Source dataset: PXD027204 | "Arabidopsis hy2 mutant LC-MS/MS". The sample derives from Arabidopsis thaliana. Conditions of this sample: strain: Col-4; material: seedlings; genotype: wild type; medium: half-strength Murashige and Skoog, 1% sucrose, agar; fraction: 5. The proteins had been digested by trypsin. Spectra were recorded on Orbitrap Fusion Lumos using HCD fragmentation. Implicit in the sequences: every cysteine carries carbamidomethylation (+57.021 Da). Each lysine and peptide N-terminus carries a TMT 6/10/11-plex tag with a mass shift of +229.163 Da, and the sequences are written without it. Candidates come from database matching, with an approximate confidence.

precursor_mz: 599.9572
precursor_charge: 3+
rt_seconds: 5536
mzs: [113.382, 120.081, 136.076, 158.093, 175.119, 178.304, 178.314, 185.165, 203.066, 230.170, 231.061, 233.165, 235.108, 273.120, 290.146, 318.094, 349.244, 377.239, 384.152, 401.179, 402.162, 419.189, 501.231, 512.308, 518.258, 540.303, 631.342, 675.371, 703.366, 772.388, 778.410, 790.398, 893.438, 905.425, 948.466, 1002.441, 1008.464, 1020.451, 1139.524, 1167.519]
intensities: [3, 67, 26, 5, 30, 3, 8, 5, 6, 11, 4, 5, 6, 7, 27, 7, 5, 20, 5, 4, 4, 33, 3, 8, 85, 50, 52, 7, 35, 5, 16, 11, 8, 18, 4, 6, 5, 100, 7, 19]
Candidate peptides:
#1 FYYSDDFLVEDR (prob. 99%)
Modifications: only the fixed ones | Elemental formula: C81[13C]4H117N16[15N]O26 | Bond coverage: 11 of 11 | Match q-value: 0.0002 | Neutral mass: 1796.850 Da
Peak identities: [(175.119, "y1"), (290.146, "y2"), (419.189, "y3"), (518.258, "y4"), (631.342, "y5"), (778.410, "y6"), (893.438, "y7"), (1008.464, "y8"), (377.239, "b1"), (540.303, "b2"), (703.366, "b3"), (790.398, "b4"), (905.425, "b5"), (1020.451, "b6"), (1167.519, "b7"), (158.093, "y1-17"), (273.120, "y2-17"), (401.179, "y3-18"), (402.162, "y3-17"), (501.231, "y4-17"), (772.388, "b4-18"), (1002.441, "b6-18"), (349.244, "a1"), (512.308, "a2"), (675.371, "a3"), (1139.524, "a7"), (203.066, "int SD"), (231.061, "int DD"), (318.094, "int SDD"), (120.081, "F immonium"), (136.076, "Y immonium"), (230.170, "cleaved tag")]